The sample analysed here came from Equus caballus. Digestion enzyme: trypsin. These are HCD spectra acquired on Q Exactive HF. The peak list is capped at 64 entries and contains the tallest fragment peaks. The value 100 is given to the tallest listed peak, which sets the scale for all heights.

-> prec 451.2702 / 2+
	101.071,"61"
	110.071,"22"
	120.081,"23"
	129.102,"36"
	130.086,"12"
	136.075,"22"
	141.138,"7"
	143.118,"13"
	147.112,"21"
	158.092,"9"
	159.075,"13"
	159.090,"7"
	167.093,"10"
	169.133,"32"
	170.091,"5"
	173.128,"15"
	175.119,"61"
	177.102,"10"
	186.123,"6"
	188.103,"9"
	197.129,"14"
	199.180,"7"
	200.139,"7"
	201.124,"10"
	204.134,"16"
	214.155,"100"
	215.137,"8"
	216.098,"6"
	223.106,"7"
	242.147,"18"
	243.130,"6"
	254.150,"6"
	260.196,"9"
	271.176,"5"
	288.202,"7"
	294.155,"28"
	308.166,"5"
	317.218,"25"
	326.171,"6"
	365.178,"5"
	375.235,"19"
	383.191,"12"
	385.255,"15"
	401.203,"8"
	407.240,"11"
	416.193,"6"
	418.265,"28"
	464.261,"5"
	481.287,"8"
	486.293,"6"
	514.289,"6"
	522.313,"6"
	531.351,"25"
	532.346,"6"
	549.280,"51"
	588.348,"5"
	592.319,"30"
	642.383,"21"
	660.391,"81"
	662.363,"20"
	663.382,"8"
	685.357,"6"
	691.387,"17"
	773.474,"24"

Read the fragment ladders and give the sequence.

The neutral mass is 900.526 Da for the 2+ precursor at m/z 451.2702.

Beginning at water plus a proton (19.018), read the y ions from the C-terminus:
y1 147.112: +128.094 = K
y2 260.196: +113.084 = L/I
y3 317.218: +57.022 = G
y4 418.265: +101.047 = T
y5 531.351: +113.086 = L/I
y6 660.391: +129.040 = E
y7 773.474: +113.083 = L/I
Subtract the last y ion from the whole peptide (MH+): 128.06 = A with the terminal +57.02

The sequence assigned to this spectrum is (cam)-ALELTGLK, and its computed mass is 900.528 Da. Note that the steps do not separate L from I.

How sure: highly likely
Annotated peaks: {"214.16": "a2", "660.39": "y6", "101.07": "a1", "129.10": "y1-H2O", "418.27": "y4", "531.35": "y5", "317.22": "y3", "773.47": "y7", "147.11": "y1", "642.38": "y6-H2O", "242.15": "b2", "130.09": "y1-NH3", "201.12": "y4-NH3²⁺", "260.20": "y2", "401.20": "internal ELTG"}